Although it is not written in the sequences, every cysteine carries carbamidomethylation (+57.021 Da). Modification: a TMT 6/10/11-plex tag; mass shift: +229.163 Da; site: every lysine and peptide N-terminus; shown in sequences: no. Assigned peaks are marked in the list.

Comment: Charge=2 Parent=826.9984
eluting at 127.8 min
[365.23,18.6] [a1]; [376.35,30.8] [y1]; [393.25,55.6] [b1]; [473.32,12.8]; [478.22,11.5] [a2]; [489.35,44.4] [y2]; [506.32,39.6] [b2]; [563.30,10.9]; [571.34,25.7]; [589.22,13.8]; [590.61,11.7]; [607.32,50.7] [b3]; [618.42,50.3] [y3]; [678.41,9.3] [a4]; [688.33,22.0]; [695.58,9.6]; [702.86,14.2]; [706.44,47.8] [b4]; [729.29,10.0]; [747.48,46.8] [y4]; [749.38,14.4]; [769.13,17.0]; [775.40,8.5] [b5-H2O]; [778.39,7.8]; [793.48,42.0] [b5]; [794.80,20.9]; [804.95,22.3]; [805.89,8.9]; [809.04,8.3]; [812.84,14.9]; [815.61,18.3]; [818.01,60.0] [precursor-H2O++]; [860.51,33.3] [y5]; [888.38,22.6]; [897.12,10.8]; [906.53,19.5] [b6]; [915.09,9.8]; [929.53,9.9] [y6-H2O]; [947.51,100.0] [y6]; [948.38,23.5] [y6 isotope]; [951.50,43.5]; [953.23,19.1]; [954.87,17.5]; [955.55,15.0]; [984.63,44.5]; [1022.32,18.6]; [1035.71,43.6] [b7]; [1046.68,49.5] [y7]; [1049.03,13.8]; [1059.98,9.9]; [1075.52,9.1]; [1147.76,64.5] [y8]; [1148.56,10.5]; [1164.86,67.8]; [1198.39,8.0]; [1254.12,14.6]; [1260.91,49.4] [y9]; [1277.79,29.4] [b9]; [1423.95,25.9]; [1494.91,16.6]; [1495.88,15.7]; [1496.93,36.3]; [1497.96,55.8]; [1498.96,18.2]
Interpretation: YLTVSLEELK (confident, 99%)
Modified residues: only the fixed ones; Chemical formula: C71[13C]8H131N13[15N]2O22; Theoretical neutral mass: 1651.9802 Da; Precursor mass error: +1.2 ppm; Share of listed intensity explained: 55%; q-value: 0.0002; Protein: bleomycin hydrolase (PAPYR_1056, A0ABQ8UWC1); Location: 354-363; Protein's organism: Paratrimastix pyriformis; Order not shown by the fragments: none

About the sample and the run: Sample species: Paratrimastix pyriformis. Conditions of this sample: material: cells; tmt channels: differential centrifugation subcellular fractions (LOPIT). The enzyme used for digestion was trypsin. The fragmentation method was CID, and the measurements were made on Orbitrap Fusion. Fragment masses are of low resolution, good to about 0.5 m/z.